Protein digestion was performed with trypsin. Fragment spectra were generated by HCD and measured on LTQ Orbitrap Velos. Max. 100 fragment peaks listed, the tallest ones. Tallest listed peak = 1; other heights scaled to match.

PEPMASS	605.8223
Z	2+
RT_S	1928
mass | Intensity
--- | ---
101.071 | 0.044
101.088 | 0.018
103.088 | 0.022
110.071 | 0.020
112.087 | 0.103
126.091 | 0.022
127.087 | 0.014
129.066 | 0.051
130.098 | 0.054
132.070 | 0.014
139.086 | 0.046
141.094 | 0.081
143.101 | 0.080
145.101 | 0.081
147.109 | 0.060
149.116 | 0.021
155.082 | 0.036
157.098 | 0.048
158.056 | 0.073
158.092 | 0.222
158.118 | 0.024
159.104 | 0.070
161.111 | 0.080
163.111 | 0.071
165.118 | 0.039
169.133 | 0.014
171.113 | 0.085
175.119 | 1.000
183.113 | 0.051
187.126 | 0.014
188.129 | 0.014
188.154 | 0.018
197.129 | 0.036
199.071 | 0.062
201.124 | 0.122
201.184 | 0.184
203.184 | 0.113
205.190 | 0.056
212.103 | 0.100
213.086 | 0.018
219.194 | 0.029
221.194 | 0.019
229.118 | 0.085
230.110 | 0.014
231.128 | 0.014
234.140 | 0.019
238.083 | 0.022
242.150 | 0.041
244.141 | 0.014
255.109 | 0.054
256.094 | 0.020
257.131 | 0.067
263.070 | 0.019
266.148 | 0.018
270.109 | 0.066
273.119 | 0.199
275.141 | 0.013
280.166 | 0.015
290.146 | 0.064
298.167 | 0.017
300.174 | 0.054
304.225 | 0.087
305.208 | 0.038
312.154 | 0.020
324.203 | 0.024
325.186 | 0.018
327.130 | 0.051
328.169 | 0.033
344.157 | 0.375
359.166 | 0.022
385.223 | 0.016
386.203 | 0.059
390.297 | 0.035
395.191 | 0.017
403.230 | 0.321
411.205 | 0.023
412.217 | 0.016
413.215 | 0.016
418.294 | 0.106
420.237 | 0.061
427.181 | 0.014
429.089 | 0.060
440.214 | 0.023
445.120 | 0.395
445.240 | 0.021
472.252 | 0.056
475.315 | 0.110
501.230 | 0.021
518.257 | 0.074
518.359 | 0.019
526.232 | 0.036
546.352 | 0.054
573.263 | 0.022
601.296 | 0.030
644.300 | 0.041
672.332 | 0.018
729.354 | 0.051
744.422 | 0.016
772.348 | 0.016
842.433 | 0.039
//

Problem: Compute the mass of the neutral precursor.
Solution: Applying (m/z − 1.00728) × 2 yields 1209.630 Da.

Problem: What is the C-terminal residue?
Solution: R, that is, arginine.

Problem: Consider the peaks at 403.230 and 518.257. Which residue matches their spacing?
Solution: Delta = 115.027; match: aspartate (D) (residue mass 115.027).

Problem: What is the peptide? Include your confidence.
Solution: [iTRAQ8plex]-LGAM[Oxidation]DLDR, very high, 99%

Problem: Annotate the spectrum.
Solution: y1 at 175.119, y3 at 403.230, y1-NH3 at 158.092, y2-NH3 at 273.119, b2 at 475.315, b1 at 418.294, imm. R-NH3 at 112.087, y4 at 518.257, y2 at 290.146, y3-NH3 at 386.203, b3 at 546.352, y7-CH4SO at 729.354, tag ion at 305.208, a1 at 390.297, y5-CH4SO at 601.296, y4-NH3 at 501.230, a3 at 518.359, y6-CH4SO at 672.332, y3-H2O at 385.223, b5-CH4SO at 744.422